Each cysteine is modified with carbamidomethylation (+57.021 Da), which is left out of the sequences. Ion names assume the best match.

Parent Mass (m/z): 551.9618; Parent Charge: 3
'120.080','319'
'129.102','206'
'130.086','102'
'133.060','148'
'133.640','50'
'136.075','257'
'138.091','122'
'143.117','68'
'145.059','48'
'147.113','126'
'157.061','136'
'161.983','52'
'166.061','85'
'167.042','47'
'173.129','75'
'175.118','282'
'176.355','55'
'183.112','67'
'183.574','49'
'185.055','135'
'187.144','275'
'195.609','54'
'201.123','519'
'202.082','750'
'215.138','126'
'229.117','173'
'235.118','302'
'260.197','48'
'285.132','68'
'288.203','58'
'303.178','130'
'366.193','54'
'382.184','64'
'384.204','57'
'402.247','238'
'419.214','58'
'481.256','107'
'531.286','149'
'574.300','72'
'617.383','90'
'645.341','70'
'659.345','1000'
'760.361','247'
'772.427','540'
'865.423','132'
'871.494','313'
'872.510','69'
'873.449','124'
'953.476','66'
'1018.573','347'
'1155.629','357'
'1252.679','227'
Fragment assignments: 175.118 -> y1; 303.178 -> y3; 402.247 -> y4; 531.286 -> y5; 659.345 -> y7; 772.427 -> y8; 871.494 -> y9; 1018.573 -> y10; 1155.629 -> y11; 1252.679 -> y12; 202.082 -> b2; 185.055 -> b2-17; 865.423 -> b8-17; 173.129 -> internal-VT-28; 183.112 -> internal-VT-18; 201.123 -> internal-VT; 229.117 -> internal-EV; 235.118 -> internal-PH; 285.132 -> internal-HF; 382.184 -> internal-PHF; 384.204 -> internal-HFV; 481.256 -> internal-PHFV; 120.080 -> immonium F
Proposed peptides:
1. SNVTPHFVIGAEVGAR (0.99)
Mods: none
Calculated mass: 1652.8635 Da
Precursor error: +0.1 ppm
Share of listed intensity explained: 68%
Source protein: DUF6089 domain-containing protein (SAMN05444388_101220, A0A1M5G1Z7)
Species: Flavobacterium johnsoniae

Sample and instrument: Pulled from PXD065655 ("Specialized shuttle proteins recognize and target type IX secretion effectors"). Organism: Flavobacterium johnsoniae. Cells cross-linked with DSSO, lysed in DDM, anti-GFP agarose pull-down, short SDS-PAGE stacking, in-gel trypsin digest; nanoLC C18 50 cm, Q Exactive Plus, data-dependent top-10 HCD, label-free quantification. Recorded for this sample: strain: CJ1827 (streptomycin-resistant derivative of ATCC 17061); material: cell lysate; medium: Casitone Yeast Extract (CYE); extract: anti-GFP co-immunoprecipitation after DSSO cross-linking. The peptides result from digestion with trypsin. Acquisition instrument: Q Exactive Plus. Note that fragments of known charge are reported as if singly charged.